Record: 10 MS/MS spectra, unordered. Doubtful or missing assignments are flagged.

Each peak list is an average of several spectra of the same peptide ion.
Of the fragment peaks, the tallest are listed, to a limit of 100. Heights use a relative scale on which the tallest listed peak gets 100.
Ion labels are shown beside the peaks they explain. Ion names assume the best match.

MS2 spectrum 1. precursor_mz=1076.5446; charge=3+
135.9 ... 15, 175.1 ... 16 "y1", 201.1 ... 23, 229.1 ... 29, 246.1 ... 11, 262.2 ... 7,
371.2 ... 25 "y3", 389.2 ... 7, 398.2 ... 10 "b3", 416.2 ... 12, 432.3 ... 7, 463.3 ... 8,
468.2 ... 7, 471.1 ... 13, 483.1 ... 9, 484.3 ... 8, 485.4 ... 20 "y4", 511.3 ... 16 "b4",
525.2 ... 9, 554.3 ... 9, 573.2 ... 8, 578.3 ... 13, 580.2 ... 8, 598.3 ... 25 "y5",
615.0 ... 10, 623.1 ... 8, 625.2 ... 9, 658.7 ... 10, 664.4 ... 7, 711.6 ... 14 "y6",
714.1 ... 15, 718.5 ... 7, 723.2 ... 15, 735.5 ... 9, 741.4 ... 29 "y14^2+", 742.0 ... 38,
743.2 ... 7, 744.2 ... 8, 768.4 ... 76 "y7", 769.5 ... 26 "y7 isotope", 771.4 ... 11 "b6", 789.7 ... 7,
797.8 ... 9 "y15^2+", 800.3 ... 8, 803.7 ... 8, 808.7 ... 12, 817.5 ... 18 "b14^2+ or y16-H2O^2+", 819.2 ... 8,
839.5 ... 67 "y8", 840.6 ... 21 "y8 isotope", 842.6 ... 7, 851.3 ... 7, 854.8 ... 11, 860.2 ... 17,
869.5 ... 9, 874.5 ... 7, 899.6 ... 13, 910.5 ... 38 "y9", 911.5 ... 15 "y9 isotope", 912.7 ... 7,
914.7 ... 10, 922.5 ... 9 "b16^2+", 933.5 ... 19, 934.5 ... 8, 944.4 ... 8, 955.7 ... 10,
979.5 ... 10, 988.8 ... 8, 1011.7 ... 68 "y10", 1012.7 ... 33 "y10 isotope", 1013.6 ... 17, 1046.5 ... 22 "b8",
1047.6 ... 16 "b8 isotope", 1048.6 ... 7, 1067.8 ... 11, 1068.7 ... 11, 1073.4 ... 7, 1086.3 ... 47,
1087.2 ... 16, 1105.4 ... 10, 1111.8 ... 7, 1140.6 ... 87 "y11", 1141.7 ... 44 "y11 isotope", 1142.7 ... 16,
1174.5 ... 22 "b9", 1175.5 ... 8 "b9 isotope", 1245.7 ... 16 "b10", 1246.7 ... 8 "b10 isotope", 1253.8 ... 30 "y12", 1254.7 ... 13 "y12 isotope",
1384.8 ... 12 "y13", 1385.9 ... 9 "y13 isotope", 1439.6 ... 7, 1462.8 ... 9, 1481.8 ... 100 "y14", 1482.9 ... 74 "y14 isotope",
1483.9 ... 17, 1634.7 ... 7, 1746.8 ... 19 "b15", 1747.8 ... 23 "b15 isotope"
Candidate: YPHLPYQFQASEN(deam)GLPMIETAAGLLNPVR
ID confidence: 0.99
Elemental formula: C147H223N37O43S
Share of listed intensity explained: 59%
Residues whose order the peaks leave open: Y1-H3, P5-Y6, Q7-F8, S11-G14, P27-V28

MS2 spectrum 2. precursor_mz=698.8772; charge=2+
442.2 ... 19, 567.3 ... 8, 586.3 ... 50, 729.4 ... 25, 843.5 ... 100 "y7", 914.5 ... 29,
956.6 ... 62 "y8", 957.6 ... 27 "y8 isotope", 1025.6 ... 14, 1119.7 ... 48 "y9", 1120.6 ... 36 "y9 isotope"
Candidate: YNYLIN(deam)QLNIK
ID confidence: 0.45
Alternatives: YNYLINQLN(deam)IK 0.40
The fragments leave the site open.

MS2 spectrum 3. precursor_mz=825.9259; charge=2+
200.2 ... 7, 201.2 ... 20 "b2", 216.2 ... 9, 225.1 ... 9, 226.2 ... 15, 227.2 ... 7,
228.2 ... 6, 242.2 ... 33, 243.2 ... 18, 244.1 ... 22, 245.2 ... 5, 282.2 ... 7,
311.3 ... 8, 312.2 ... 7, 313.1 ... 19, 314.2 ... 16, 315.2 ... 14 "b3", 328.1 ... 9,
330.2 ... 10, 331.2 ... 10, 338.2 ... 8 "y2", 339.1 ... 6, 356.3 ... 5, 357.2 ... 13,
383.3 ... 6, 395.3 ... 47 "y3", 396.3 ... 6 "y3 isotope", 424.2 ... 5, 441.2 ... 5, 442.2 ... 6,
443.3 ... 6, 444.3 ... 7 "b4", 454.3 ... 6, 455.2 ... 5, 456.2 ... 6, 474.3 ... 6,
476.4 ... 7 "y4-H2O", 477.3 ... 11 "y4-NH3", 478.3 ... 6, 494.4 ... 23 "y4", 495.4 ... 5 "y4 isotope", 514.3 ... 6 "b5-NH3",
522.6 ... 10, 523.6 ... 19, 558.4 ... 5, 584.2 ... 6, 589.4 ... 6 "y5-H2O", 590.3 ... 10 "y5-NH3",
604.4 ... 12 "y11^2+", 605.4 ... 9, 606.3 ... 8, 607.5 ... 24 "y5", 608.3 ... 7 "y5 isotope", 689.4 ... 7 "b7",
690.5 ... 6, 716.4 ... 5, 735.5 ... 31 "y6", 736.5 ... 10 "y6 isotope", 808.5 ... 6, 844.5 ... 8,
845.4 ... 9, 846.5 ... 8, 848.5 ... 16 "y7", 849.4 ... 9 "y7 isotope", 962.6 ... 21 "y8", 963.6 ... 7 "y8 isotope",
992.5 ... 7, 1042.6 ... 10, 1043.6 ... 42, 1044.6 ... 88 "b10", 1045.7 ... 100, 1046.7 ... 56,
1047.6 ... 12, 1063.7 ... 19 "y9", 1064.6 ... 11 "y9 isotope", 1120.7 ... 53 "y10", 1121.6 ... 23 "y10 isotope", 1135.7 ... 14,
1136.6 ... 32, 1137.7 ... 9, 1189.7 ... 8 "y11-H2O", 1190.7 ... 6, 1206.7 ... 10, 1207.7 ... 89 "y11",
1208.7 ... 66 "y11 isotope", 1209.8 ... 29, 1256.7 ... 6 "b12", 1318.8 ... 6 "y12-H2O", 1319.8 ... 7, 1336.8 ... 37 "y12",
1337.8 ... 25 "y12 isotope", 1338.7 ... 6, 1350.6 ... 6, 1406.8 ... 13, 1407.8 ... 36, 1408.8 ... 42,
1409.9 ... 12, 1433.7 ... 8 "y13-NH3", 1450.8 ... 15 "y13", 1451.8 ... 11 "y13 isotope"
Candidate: SLNESGTNIQLVGYR
ID confidence: 0.99
Elemental formula: C70H115N21O25
Share of listed intensity explained: 48%
Residues whose order the peaks leave open: S1-L2, Y14-R15

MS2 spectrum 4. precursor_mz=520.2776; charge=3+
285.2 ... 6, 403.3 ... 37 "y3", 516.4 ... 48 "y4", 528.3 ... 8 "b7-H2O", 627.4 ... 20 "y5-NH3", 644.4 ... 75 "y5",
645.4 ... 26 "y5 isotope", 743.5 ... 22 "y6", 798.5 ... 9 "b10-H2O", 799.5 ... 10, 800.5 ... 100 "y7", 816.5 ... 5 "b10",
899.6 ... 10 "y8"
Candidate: SAAGSATNVGVQILDR
ID confidence: 0.90
Elemental formula: C64H111N21O24
Share of listed intensity explained: 96%
Residues whose order the peaks leave open: S1-N8, L14-R16

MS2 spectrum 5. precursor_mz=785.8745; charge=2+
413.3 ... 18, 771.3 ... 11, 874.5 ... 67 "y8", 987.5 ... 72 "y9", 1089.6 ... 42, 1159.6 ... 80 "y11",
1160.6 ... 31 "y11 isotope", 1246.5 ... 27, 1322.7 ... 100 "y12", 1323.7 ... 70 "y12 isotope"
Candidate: TM(ox)YATLEEAIDAAR
ID confidence: 0.90
Elemental formula: C66H107N17O25S
Share of listed intensity explained: 81%
Residues whose order the peaks leave open: T1-M2, A4-T5, E7-R14

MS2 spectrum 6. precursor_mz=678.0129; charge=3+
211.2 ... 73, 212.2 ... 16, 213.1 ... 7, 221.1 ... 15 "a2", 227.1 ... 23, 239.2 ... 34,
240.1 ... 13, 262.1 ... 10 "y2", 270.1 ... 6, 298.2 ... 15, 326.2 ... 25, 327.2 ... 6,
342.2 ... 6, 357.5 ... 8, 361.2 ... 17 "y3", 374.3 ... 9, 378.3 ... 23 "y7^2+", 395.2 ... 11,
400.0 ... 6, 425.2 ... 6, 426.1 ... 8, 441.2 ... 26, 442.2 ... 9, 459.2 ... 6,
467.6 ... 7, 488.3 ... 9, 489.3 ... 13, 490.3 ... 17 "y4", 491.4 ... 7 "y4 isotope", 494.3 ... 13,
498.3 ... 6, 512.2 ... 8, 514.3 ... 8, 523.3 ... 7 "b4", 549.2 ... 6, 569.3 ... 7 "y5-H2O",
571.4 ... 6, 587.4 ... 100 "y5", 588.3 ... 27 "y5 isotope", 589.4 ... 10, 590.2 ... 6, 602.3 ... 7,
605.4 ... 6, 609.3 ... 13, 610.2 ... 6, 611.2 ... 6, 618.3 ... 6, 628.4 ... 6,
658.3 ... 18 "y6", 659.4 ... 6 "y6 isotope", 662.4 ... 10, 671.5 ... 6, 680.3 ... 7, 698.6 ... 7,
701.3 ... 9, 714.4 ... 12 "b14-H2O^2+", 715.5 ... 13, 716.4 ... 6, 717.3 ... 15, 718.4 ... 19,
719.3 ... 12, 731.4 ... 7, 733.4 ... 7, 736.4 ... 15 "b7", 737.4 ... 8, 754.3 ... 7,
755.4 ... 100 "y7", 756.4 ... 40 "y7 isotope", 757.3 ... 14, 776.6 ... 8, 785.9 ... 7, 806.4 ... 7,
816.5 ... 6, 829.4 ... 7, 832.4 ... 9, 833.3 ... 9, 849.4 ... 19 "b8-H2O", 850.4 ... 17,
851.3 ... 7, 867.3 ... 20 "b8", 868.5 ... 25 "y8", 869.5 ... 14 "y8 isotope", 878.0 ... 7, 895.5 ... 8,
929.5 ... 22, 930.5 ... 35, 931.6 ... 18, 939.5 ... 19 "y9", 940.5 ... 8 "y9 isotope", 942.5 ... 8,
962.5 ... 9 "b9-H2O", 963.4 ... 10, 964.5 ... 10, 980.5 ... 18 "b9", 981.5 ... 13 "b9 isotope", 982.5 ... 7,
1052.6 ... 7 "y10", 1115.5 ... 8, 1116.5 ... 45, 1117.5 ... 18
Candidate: TFNC(cam)GVGMIIALPAPEVDK
ID confidence: 0.99
Elemental formula: C90H146N22O27S2
Share of listed intensity explained: 40%
Residues whose order the peaks leave open: T1-C4, G5-G7, D18-K19

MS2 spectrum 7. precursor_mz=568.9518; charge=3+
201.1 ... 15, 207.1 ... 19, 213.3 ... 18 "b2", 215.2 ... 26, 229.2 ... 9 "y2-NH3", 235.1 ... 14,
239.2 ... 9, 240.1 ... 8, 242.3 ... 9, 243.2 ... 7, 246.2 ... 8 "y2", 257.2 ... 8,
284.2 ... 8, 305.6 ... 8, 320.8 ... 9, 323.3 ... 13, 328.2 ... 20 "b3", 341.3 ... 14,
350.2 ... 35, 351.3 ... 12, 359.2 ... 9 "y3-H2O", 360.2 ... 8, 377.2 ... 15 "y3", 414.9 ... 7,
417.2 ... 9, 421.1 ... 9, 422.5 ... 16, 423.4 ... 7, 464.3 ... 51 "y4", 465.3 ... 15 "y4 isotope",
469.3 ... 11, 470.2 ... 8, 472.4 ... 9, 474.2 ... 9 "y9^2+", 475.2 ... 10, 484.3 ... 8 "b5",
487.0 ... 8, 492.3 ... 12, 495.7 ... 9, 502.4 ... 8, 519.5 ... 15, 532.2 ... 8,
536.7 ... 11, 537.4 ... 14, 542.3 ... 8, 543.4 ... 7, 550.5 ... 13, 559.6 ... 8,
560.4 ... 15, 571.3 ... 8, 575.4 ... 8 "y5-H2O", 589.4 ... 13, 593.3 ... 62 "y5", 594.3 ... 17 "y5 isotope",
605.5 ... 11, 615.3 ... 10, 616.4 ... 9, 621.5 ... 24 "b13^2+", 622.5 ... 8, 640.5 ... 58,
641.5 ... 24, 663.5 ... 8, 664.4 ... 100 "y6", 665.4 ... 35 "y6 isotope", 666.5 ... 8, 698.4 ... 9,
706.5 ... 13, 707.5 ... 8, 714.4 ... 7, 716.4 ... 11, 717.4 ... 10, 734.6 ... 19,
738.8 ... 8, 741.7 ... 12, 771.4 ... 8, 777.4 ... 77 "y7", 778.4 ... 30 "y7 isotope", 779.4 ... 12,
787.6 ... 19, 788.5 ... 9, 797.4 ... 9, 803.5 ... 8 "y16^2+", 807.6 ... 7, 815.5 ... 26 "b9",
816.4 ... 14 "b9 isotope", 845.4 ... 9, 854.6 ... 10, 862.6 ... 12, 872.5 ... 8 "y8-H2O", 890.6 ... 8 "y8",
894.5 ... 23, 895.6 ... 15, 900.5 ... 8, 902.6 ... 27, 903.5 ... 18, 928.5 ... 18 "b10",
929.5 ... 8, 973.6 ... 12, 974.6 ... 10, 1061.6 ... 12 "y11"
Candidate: VLDVGC(cam)GGGILAESMAR
ID confidence: 0.99
Elemental formula: C70H121N21O24S2
Share of listed intensity explained: 40%
Residues whose order the peaks leave open: V4-G5, A16-R17

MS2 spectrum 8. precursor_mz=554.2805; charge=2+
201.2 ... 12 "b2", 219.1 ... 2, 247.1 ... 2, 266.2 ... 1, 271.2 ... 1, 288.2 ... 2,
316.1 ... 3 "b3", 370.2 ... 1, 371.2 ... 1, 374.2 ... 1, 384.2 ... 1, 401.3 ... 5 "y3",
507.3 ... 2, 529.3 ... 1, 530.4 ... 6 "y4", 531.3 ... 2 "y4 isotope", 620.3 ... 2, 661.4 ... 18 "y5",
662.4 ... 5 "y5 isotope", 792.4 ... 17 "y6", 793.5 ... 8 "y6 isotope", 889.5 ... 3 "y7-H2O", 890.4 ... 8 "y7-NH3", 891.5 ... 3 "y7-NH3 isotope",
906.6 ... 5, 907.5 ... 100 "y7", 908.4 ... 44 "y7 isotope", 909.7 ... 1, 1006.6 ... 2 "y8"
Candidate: TVN(deam)MMELIR
ID confidence: 0.99
Elemental formula: C46H82N12O15S2
Share of listed intensity explained: 90%
Residues whose order the peaks leave open: L7-R9

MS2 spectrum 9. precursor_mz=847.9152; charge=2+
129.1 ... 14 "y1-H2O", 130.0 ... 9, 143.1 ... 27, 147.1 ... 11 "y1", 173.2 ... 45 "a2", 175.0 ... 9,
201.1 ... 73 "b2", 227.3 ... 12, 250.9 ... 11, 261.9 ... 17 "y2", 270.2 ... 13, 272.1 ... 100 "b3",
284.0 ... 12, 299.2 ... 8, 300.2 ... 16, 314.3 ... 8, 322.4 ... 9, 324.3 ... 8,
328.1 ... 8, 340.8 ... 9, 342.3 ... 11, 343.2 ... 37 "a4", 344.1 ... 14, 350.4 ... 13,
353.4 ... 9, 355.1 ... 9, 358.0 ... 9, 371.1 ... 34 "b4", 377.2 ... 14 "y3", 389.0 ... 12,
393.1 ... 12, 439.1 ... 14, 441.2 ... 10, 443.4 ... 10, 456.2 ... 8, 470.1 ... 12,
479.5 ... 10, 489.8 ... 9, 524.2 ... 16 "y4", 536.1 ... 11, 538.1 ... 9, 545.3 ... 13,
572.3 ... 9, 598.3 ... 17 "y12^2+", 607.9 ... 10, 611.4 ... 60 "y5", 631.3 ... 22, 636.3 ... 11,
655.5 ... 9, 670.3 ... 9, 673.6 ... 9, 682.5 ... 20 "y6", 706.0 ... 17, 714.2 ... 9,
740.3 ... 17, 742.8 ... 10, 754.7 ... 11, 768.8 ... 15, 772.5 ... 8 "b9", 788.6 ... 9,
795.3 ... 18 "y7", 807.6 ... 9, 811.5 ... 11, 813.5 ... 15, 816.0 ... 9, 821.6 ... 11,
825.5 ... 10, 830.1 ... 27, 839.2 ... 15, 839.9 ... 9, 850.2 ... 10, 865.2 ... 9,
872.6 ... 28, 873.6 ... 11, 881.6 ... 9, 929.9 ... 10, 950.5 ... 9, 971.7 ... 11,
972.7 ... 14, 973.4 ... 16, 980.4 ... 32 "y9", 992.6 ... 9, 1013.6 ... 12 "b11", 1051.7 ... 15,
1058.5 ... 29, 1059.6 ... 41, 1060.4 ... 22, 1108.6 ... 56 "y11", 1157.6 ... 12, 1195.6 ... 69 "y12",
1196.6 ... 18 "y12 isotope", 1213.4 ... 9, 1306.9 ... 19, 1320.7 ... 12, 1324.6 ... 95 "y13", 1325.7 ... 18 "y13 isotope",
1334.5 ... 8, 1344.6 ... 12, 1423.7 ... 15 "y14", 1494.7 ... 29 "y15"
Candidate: TVAVESGAGQLASFDDK
ID confidence: 0.99
Elemental formula: C72H115N19O28
Share of listed intensity explained: 47%
Residues whose order the peaks leave open: T1-V2, G7-A8

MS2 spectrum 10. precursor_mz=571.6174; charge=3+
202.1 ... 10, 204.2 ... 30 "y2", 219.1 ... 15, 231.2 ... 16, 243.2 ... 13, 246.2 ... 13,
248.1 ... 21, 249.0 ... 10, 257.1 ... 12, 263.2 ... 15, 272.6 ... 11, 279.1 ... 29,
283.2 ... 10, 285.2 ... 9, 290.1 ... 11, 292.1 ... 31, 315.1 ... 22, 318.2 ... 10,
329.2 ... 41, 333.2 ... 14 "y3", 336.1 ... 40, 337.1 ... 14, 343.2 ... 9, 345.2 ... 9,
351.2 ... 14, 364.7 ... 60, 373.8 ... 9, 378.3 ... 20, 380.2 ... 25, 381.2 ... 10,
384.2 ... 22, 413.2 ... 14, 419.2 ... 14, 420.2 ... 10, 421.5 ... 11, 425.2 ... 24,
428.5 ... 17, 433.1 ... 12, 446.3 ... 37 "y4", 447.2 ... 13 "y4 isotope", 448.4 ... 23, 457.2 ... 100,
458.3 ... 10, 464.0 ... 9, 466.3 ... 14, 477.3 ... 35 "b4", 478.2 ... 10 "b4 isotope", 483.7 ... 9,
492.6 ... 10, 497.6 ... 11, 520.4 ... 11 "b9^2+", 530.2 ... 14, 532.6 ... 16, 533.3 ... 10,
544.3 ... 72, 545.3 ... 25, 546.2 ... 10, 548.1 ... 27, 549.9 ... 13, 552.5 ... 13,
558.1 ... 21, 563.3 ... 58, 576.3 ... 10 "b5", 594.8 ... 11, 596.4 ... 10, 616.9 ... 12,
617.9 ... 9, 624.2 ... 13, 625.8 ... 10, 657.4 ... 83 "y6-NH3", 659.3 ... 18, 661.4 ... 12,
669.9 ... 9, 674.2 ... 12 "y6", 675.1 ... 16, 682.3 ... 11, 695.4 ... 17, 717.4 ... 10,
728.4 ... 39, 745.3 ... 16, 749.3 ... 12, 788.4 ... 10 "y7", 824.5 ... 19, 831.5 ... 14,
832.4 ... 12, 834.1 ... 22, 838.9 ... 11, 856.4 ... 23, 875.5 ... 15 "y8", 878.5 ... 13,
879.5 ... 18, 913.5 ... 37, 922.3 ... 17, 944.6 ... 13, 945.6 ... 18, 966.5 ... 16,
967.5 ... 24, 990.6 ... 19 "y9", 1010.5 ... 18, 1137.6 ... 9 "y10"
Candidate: VVYDVFDSNEVLEGK
ID confidence: 0.99
Elemental formula: C77H117N17O27
Share of listed intensity explained: 16%
Residues whose order the peaks leave open: V1-D4, E10-V11, G14-K15

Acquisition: The sample comes from Escherichia coli. Spectra were acquired by HCD fragmentation. Expect fragment mass errors of up to 0.5 m/z.